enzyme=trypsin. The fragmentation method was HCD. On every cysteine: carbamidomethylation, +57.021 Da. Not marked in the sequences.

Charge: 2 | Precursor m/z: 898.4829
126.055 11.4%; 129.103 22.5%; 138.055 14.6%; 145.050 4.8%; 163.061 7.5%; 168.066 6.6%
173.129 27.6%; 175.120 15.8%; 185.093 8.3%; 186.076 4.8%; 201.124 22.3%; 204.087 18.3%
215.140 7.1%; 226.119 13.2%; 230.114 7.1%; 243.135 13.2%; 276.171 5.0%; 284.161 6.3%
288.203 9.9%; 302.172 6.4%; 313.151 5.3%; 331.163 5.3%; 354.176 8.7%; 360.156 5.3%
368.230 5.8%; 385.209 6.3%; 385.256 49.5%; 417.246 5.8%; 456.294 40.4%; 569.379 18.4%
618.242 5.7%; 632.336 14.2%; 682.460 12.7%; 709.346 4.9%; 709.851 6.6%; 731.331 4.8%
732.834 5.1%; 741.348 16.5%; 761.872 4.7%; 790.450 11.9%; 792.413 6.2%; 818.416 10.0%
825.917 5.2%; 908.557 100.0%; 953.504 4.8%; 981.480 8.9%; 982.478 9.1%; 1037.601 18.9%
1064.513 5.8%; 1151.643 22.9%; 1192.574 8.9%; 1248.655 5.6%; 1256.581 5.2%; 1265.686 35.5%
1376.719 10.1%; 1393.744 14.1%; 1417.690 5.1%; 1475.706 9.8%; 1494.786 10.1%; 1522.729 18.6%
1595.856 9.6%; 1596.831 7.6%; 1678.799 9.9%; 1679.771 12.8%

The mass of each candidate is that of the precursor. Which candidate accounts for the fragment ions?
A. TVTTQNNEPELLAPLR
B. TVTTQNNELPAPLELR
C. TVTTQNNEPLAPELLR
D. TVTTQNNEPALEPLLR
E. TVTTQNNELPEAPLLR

A, sequence TVTTQNNEPELLAPLR.

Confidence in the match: near certain
Matched peaks: {"y(1)": 175.12, "y(2)": 288.20, "y(3)": 385.26, "y(4)": 456.29, "y(5)": 569.38, "y(6)": 682.46, "y(8)": 908.56, "y(9)": 1037.60, "y(10)": 1151.64, "y(11)": 1265.69, "y(12)": 1393.74, "y(13)": 1494.79, "b(2)": 201.12, "b(3)": 302.17, "y(3)-NH3": 368.23, "y(11)-NH3": 1248.66, "y(12)-NH3": 1376.72, "b(3)-H2O": 284.16, "b(4)-H2O": 385.21, "b(7)-H2O": 741.35, "a(2)": 173.13, "internal EL-CO": 215.14, "internal TQ": 230.11, "internal EL": 243.14, "internal TTQ-H2O": 313.15, "internal TTQ": 331.16}